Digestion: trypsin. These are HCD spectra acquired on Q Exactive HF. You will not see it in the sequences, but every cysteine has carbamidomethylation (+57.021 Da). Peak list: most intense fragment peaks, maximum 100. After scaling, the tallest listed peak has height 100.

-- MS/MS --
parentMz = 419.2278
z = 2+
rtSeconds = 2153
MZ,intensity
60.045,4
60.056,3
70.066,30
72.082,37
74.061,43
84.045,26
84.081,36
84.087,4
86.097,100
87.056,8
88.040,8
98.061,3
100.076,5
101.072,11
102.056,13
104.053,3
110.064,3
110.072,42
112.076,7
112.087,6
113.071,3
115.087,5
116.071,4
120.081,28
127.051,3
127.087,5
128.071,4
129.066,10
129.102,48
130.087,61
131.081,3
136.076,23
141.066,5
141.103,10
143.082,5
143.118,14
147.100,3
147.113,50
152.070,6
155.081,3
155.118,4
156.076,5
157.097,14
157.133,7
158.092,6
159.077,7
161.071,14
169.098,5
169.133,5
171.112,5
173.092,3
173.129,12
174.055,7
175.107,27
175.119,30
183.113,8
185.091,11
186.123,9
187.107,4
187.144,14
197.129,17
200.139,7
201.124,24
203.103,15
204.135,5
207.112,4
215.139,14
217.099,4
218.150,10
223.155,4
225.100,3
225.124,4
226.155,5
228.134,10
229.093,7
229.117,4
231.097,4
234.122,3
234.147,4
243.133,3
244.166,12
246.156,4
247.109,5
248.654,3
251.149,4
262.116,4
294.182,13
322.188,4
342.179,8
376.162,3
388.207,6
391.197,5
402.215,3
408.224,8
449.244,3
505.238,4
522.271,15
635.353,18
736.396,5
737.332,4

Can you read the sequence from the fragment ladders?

The precursor ion at m/z 419.2278 carries charge 2+, so its neutral mass is 836.441 Da.

y fragments, read from the C-terminus, starting with one water and one proton (19.018):
y1 147.113: +128.095 = K
y2 294.182: +147.069 = F
y3 408.224: +114.042 = N
y4 522.271: +114.047 = N
y5 635.353: +113.082 = L/I
y6 736.396: +101.043 = T
From the end of the y ladder to the whole peptide (MH+): 101.05 = T

The peptide comes out as TTLNNFK, calculated mass 836.439 Da. The steps do not tell L from I, so the letters chosen there are not shown by the ladders.

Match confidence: 0.99
Fragment ions: [(74.06, "a1"), (84.08, "imm. K-NH3"), (86.10, "imm. L/I"), (87.06, "imm. N"), (120.08, "imm. F"), (129.10, "y1-H2O"), (130.09, "y1-NH3"), (147.11, "y1"), (175.11, "a2"), (185.09, "b2-H2O"), (203.10, "b2"), (294.18, "y2"), (342.18, "internal-LNN"), (376.16, "internal-NNF"), (391.20, "y3-NH3"), (408.22, "y3"), (505.24, "y4-NH3"), (522.27, "y4"), (635.35, "y5"), (736.40, "y6")]